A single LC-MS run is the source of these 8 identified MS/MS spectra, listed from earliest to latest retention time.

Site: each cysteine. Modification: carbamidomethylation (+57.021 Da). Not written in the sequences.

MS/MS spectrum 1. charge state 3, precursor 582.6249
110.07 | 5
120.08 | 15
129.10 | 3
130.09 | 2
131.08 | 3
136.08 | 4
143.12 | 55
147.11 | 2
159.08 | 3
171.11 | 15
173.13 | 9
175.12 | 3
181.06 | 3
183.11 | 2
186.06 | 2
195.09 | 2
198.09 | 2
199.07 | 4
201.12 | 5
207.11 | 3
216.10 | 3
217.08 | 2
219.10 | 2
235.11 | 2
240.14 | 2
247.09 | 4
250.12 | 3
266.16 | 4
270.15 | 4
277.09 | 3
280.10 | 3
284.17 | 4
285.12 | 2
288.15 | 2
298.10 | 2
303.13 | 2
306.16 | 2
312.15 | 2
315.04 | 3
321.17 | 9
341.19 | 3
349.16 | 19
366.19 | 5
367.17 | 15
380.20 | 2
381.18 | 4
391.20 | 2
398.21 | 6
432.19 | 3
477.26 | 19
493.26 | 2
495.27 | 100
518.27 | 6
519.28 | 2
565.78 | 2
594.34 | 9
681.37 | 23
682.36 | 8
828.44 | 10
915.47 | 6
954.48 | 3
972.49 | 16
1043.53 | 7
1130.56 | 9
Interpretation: (ac)-LMESISAGSFSVPGGHK
Confidence: 99%
Fragment matches:
immonium H	110.07
immonium F	120.08
y1-H2O	129.10
y1-NH3	130.09
internal SA-CO	131.08
y1	147.11
internal SA	159.08
internal SI-CO	173.13
internal SI-H2O	183.11
internal GH	195.09
internal SAG-H2O	198.09
internal ES-H2O	199.07
internal SI	201.12
internal SF-CO	207.11
internal SAG	216.10
internal ES	217.08
internal SF	235.11
y2-H2O	266.16
internal SIS-H2O	270.15
y2	284.17
internal SIS	288.15
internal SAGS	303.13
internal PGGH	349.16
y4	398.21
y5	495.27
y12++	565.78
y6	594.34
y7	681.37
y8	828.44
y9	915.47
y10-H2O	954.48
y10	972.49
y11	1043.53
y12	1130.56

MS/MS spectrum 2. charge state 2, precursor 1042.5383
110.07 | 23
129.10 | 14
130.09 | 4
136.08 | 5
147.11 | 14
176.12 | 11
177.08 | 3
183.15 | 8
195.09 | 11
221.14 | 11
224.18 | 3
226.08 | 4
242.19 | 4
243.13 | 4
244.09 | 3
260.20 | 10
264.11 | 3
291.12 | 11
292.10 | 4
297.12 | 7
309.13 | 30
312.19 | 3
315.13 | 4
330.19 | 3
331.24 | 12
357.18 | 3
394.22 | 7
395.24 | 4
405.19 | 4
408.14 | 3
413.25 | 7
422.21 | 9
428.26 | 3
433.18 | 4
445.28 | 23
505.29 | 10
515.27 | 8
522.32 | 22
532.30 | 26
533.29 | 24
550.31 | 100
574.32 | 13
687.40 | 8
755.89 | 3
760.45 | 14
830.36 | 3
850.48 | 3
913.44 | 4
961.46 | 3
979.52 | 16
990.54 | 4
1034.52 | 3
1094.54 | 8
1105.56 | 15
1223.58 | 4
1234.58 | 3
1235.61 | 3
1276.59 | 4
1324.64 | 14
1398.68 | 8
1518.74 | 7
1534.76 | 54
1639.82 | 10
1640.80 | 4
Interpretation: KLNGHPITEDEYLENALK
Confidence: 99%
Fragment matches:
immonium H	110.07
y1-H2O	129.10
y1-NH3	130.09
immonium Y	136.08
y1	147.11
internal GH	195.09
b2-H2O	224.18
internal EN-H2O	226.08
b2	242.19
internal LE	243.13
internal EN	244.09
y2	260.20
internal ENA-H2O	297.12
internal NGH	309.13
internal PIT	312.19
internal ENA	315.13
y3	331.24
internal LEN	357.18
b4-H2O	395.24
internal DEY	408.14
b4	413.25
internal LNGH	422.21
y4-NH3	428.26
y4	445.28
a5	522.32
b5-H2O	532.30
b5-NH3	533.29
b5	550.31
y5	574.32
y6	687.40
b13++	755.89
b7	760.45
y7	850.48
y16-NH3++	913.44
y8	979.52
b9	990.54
y9	1094.54
b10	1105.56
y10	1223.58
y11	1324.64
y13	1534.76
b14	1639.82

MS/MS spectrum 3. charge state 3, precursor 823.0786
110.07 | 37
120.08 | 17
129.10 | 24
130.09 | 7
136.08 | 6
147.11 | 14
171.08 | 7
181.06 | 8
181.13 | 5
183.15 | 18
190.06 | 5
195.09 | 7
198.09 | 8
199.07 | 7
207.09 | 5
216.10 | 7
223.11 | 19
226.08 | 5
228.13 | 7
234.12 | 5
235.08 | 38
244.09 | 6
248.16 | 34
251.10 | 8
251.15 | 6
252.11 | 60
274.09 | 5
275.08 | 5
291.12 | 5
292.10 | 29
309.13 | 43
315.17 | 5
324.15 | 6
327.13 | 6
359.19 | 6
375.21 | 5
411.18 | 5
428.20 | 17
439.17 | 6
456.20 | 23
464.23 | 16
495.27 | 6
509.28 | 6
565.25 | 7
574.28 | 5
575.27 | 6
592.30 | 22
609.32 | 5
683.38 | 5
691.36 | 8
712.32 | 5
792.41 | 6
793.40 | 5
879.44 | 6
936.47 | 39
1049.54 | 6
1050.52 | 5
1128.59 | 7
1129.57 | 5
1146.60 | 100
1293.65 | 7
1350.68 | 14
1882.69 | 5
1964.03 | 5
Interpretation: LMNHLAGQNHGFPLGSTVQSETK as its M+1 isotope
Confidence: 90%
Fragment matches:
immonium H	110.07
immonium F	120.08
y1-H2O	129.10
y1-NH3	130.09
y1	147.11
internal HG	195.09
internal QS-H2O	198.09
internal QS	216.10
internal VQ	228.13
y2	248.16
internal HL	251.15
internal NH	252.11
internal NHG	309.13
internal VQS	315.17
y3-H2O	359.19
internal NHGF	456.20
y4	464.23
y5-H2O	574.28
y5-NH3	575.27
y5	592.30
b5	609.32
y6	691.36
y7	792.41
y8	879.44
y9	936.47
y10	1049.54
y11-H2O	1128.59
y11-NH3	1129.57
y11	1146.60
y12	1293.65
y13	1350.68

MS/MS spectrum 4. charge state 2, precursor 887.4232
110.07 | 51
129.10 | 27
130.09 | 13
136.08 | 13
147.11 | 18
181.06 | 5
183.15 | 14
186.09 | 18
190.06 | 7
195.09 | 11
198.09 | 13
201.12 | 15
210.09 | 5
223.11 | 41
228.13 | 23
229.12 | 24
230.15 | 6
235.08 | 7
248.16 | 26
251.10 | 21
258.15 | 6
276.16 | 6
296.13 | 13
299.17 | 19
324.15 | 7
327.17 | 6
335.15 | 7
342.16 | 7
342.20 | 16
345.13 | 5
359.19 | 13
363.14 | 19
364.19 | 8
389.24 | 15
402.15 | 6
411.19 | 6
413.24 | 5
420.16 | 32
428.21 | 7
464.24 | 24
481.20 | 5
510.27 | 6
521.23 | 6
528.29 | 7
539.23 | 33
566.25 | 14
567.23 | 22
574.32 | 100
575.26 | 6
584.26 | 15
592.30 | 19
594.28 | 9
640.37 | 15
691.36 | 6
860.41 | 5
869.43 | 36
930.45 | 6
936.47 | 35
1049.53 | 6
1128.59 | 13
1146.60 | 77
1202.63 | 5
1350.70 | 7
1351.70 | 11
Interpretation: (carb)-QN(deam)HGFPLGSTVQSETK
Confidence: 90%
Other contenders: (carb)-Q(deam)NHGFPLGSTVQSETK, 5%
Same sequence; the site is what is uncertain.
Fragment matches under the best match:
immonium H	110.07
y1-H2O	129.10
y1-NH3	130.09
y1	147.11
y2-H2O	230.15
y2	248.16
internal LGS	258.15
internal HGF	342.16
y3-H2O	359.19
y4	464.24
y5	592.30
y6	691.36
y9	936.47
y11-H2O	1128.59
y11	1146.60
y13	1350.70
y13 isotope	1351.70

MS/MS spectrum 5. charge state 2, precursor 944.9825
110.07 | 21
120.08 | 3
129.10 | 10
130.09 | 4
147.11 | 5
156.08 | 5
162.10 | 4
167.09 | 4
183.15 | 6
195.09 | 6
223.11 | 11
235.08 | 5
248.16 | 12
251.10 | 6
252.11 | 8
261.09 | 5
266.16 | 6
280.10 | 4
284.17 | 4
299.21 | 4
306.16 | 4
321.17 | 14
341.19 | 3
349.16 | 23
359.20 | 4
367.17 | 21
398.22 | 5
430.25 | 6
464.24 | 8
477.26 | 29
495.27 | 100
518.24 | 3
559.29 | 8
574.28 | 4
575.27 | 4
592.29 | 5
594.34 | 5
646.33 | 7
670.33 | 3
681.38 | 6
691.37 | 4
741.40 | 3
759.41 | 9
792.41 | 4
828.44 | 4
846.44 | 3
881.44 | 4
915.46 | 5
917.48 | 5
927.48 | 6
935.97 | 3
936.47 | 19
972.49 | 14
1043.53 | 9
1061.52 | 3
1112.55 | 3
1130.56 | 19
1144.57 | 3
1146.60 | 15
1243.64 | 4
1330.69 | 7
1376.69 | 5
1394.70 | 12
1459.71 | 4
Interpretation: KGLMESISAGSFSVPGGHK
Confidence: 99%
Fragment matches:
immonium H	110.07
immonium F	120.08
y1-H2O	129.10
y1-NH3	130.09
y1	147.11
internal GH-CO	167.09
internal GH	195.09
internal GGH	252.11
internal ME	261.09
y2-H2O	266.16
y2	284.17
b3	299.21
y3	341.19
internal PGGH	349.16
internal SISA	359.20
y4	398.22
b4	430.25
y5	495.27
b5	559.29
y6	594.34
b6	646.33
y7	681.38
b7-H2O	741.40
b7	759.41
y8	828.44
b8	846.44
y9	915.46
b9	917.48
parent-H2O++	935.97
parent-NH3++	936.47
y10	972.49
y11	1043.53
b11	1061.52
y12-H2O	1112.55
y12	1130.56
y13	1243.64
y14	1330.69
b14-H2O	1376.69
b14	1394.70
y15	1459.71

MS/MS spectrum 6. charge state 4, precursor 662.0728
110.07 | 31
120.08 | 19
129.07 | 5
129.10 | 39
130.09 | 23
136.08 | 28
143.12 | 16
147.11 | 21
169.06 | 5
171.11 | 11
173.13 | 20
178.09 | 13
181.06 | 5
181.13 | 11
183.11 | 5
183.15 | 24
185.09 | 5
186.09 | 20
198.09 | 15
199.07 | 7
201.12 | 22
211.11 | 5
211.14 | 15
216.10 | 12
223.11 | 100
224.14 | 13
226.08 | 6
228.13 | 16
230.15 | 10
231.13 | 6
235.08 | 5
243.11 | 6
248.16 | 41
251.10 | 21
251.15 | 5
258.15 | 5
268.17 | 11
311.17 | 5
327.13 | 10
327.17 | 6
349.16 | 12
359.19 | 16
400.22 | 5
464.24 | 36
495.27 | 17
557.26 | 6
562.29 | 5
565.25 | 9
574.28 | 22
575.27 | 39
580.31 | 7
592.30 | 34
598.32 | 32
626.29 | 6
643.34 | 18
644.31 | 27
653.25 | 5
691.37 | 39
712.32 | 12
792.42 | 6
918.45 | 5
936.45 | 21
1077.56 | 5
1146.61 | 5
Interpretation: YLM(ox)NHLAGQNHGFPLGSTVQSETK
Confidence: 90%
Fragment matches:
immonium H	110.07
immonium F	120.08
y1-H2O	129.10
y1-NH3	130.09
immonium Y	136.08
y1	147.11
y2-H2O	230.15
y2-NH3	231.13
y2	248.16
internal LGS	258.15
internal PLG	268.17
y3-H2O	359.19
y4	464.24
y5-H2O	574.28
y5-NH3	575.27
y5	592.30
y6	691.37
y7	792.42
y9-H2O	918.45
y11	1146.61

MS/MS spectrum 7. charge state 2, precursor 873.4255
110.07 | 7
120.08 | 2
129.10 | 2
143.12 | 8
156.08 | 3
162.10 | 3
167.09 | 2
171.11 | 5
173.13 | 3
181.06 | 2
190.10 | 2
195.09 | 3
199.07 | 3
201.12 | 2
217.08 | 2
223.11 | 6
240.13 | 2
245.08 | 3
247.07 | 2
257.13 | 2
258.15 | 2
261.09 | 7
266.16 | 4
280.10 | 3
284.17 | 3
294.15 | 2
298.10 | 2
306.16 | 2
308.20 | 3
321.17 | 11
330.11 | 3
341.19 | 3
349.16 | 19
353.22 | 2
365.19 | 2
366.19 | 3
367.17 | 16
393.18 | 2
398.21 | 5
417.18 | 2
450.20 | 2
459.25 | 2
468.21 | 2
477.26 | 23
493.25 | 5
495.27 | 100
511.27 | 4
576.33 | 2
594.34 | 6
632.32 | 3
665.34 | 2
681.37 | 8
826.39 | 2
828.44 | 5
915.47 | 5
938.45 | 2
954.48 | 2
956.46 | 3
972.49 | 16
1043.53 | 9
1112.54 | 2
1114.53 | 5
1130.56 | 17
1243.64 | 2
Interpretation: (ac)-LMESISAGSFSVPGGHK
Confidence: 90%
Fragment matches:
immonium H	110.07
immonium F	120.08
y1-H2O	129.10
internal GH-CO	167.09
internal SI-CO	173.13
internal GH	195.09
internal ES-H2O	199.07
internal SI	201.12
internal ES	217.08
internal ME	261.09
y2-H2O	266.16
y2	284.17
y3	341.19
internal PGGH	349.16
y4	398.21
y5	495.27
y6	594.34
y7	681.37
y8	828.44
y9	915.47
y10-H2O	954.48
y10	972.49
y11	1043.53
y12-H2O	1112.54
y12	1130.56
y13	1243.64

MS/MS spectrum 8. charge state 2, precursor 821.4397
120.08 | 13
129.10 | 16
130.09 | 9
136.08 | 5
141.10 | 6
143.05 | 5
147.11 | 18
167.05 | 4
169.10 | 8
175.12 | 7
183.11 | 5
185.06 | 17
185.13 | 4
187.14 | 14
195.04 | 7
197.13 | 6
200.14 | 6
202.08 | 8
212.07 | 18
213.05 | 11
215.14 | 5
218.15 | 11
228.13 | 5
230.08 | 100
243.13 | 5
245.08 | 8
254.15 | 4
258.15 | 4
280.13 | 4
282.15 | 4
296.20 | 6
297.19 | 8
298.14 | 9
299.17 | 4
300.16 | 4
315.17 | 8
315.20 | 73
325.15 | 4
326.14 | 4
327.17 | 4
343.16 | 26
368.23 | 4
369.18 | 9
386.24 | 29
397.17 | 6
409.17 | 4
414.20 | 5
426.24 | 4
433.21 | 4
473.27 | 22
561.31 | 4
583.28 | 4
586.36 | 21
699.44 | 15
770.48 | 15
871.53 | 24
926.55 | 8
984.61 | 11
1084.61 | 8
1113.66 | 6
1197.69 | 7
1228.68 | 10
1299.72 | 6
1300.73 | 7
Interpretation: DNLADELTAILSAPAK
Confidence: 99%
Fragment matches:
y1-H2O	129.10
y1-NH3	130.09
internal AP-CO	141.10
y1	147.11
internal AP	169.10
internal LA	185.13
internal LT-CO	187.14
internal LT-H2O	197.13
y2-H2O	200.14
a2	202.08
b2-H2O	212.07
b2-NH3	213.05
internal LT	215.14
y2	218.15
internal NL	228.13
b2	230.08
internal EL	243.13
internal DE	245.08
y3-H2O	297.19
internal NLA	299.17
internal LAD	300.16
a3	315.17
y3	315.20
b3-H2O	325.15
b3-NH3	326.14
internal SAPA	327.17
b3	343.16
y4-H2O	368.23
y4	386.24
b4-NH3	397.17
b4	414.20
y5	473.27
y6	586.36
y7	699.44
y8	770.48
y9	871.53
y10	984.61
y11	1113.66
y12	1228.68
y13	1299.72
y13 isotope	1300.73

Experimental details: Derived from Homo sapiens. Which fragmentation method? HCD.